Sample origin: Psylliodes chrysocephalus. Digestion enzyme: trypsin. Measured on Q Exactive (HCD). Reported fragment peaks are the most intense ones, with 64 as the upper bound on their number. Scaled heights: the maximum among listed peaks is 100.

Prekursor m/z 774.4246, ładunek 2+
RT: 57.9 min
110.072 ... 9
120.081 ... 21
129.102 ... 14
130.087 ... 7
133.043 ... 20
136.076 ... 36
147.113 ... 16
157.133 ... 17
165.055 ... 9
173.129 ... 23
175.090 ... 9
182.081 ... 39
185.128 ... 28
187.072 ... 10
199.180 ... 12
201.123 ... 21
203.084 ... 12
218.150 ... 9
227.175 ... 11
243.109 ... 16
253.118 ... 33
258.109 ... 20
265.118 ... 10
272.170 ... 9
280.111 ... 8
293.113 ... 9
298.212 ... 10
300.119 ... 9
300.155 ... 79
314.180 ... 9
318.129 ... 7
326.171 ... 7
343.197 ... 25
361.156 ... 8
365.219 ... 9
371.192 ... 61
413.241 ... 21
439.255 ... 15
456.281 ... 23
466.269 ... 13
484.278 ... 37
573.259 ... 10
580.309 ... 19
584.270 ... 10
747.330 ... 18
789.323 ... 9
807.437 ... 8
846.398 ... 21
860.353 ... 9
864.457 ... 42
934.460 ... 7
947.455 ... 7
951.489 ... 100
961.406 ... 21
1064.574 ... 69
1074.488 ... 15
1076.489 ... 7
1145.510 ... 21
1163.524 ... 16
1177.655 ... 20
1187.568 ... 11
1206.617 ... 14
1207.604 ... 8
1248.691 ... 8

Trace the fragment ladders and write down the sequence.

The precursor ion (m/z 774.4246, charge 2+) has a neutral mass of 1546.835 Da.

y ladder, read from the C-terminal end, beginning with water plus a proton (19.018):
y1 147.113: +128.095 = K
y2 218.150: +71.037 = A
y3 365.219: +147.069 = F
y4 466.269: +101.050 = T
y5 580.309: +114.040 = N
y7 807.437: +227.128 = a gap (could be A + R, or L/I + N, or Q + V, in either order)
y8 864.457: +57.020 = G
y9 951.489: +87.032 = S
y10 1064.574: +113.085 = L/I
y11 1177.655: +113.081 = L/I
y12 1248.691: +71.036 = A
From the last y ion up to MH+: 299.15 = a gap (could be L/I + W, in either order)

Start at 1.007 (a proton) and follow the b series from the N-terminus:
b2 185.128: +184.121 = a gap (could be A + L/I, in either order)
b3 300.155: +115.027 = D
b4 371.192: +71.037 = A
b5 484.278: +113.086 = L/I

Combined: <gap 184.121>DALLSG<gap 227.128>NTFAK. These steps give only the mass of each gap. L = Leu or Ile.

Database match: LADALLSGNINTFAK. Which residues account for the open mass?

184.121: LA, 184.121 by calculation
227.128: NI, 227.127 by calculation
Calculated mass 1546.836 Da; observed 1546.835 Da.

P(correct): 99%
Identified fragments: 147.113 = y1 +K; 218.150 = y2 +A; 365.219 = y3 +F; 466.269 = y4 +T; 580.309 = y5 +N; 807.437 = y7 +NI; 864.457 = y8 +G; 951.489 = y9 +S; 1064.574 = y10 +L; 1177.655 = y11 +L; 1248.691 = y12 +A; 185.128 = b2 +LA; 300.155 = b3 +D; 371.192 = b4 +A; 484.278 = b5 +L; 129.102 = y1-H2O; 130.087 = y1-NH3; 201.123 = y2-NH3; 934.460 = y9-NH3; 157.133 = a2; 343.197 = a4; 456.281 = a5; 187.072 = AD internal; 199.180 = LL-CO internal; 227.175 = LL internal; 258.109 = ADA internal; 298.212 = ALL internal; 413.241 = DALL internal; 120.081 = imm(F)